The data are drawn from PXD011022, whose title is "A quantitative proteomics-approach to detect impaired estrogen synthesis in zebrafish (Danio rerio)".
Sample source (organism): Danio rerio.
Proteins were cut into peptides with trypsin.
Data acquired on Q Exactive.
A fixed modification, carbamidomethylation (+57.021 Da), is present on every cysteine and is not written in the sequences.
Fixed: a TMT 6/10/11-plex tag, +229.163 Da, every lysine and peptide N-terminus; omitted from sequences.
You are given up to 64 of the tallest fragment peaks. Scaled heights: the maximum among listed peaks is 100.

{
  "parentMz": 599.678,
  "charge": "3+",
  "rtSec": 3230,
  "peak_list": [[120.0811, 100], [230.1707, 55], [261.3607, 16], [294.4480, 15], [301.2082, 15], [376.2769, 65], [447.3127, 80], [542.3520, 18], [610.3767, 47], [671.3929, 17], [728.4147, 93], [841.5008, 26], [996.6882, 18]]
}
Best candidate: ALQEGIAFQYAK 99%
Modified residues: only the fixed ones
Observed mass: 1796.012 Da
Interpreted peaks: 120.08: imm F, 230.17: intact tag, 301.21: b1, 376.28: y1, 447.31: y2, 542.35: b3, 610.38: y3, 671.39: b4, 728.41: b5, 841.50: b6